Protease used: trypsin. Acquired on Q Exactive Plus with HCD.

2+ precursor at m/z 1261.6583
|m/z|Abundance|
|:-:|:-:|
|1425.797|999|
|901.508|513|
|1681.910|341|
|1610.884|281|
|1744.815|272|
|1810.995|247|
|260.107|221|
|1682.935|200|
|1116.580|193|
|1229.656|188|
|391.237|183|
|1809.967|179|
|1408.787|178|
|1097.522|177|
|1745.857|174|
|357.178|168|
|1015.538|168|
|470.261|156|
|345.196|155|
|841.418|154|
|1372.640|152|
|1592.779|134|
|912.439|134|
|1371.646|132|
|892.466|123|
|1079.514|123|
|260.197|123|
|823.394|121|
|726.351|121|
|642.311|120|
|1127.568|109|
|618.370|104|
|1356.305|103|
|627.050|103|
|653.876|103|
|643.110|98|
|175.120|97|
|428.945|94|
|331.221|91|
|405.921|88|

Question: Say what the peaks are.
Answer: 260.197 [y2]; 357.178 [b4]; 391.237 [y3]; 470.261 [b5]; 618.370 [y5]; 642.311 [b7]; 823.394 [b10-H2O]; 841.418 [b10]; 901.508 [y7]; 912.439 [b11]; 1015.538 [y8]; 1079.514 [b13-H2O]; 1097.522 [b13]; 1116.580 [y9]; 1229.656 [y10]; 1408.787 [y12-NH3]; 1425.797 [y12]; 1610.884 [y14]; 1681.910 [y15]; 1809.967 [y17]

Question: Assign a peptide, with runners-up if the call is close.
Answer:
1. GGLELGDAGAAGQPVLTNPWNIMIK, 99%

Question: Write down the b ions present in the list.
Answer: b4, b5, b7, b10, b11 and b13.

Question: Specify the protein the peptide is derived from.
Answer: Deoxynucleotidyltransferase terminal-interacting protein 1 (Dnttip1, Q99LB0), residues 19 to 43.

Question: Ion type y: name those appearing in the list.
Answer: y2, y3, y5, y7, y8, y9, y10, y12, y14, y15 and y17.